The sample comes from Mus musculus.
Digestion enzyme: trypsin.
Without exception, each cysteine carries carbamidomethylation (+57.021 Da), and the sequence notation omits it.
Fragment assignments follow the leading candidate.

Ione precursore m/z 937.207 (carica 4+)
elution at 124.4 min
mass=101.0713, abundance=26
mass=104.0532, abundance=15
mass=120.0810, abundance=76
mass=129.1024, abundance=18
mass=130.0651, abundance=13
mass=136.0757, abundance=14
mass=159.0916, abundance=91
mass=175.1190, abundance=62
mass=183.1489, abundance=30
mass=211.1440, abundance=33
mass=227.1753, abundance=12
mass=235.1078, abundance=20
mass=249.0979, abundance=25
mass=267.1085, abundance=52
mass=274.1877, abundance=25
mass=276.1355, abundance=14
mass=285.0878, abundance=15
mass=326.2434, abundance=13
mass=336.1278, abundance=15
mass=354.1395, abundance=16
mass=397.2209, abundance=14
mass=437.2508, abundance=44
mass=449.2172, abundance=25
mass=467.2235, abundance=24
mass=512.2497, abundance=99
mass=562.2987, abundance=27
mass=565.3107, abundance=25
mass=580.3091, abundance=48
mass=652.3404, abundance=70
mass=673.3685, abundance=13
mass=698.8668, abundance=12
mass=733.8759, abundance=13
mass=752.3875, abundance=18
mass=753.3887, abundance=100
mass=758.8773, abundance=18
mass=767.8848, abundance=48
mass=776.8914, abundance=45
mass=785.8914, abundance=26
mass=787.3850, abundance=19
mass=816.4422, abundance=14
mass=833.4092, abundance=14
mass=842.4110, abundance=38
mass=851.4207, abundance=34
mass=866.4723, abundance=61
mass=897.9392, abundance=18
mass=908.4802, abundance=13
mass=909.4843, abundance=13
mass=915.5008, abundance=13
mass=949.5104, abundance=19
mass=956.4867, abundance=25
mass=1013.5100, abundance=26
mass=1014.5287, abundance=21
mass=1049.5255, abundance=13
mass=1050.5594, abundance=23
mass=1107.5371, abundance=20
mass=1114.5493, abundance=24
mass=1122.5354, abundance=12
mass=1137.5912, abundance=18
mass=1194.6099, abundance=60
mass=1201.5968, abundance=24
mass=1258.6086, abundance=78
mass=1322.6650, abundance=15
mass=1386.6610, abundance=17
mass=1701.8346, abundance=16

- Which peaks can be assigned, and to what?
  101.07: imm(Q)
104.05: imm(M)
120.08: imm(F)
136.08: imm(Y)
159.09: imm(W)
175.12: y1
183.15: PL-CO internal
211.14: PL internal
227.18: LI internal
249.10: b2-H2O
267.11: b2
274.19: y2
276.14: FQ internal
336.13: b3-H2O
354.14: b3
397.22: PLW internal
437.25: y3
449.22: b4-H2O
467.22: b4
512.25: PLWD internal
562.30: b5-H2O
565.31: y4
580.31: b5
652.34: y5
698.87: b13 2+
753.39: y6
776.89: b15-H2O 2+
785.89: b15 2+
787.39: b21 3+
842.41: b16-H2O 2+
851.42: b16 2+
866.47: y7
949.51: y8-CH4SO
956.49: b18 2+
1013.51: y8
1049.53: b19 2+
1050.56: y9-CH4SO
1114.55: y9
1137.59: y10-CH4SO
1194.61: y11-CH4SO
1201.60: y10
1258.61: y11
1322.67: y12-CH4SO
1386.66: y12
1701.83: b16

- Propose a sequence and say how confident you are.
  EHSLIKPYQGVGSSSMPLWDFQGSTM(ox)LTSQYVR
Confidence: 99%

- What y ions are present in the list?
  y1, y2, y3, y4, y5, y6, y7, y8, y9, y10, y11 and y12.

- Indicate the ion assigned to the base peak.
  The peak at m/z 753.3887 belongs to y6, i.e. the last 6 residues (TSQYVR), charge 1+.

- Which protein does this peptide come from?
  Vesicular integral-membrane protein VIP36 (Lman2, Q9DBH5), residues 59 to 91 (shared; other genes: 1).

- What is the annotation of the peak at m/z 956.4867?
  Peak at m/z 956.4867, assigned b18 2+: the first 18 residues (EHSLIKPYQGVGSSSMPL), charge 2+.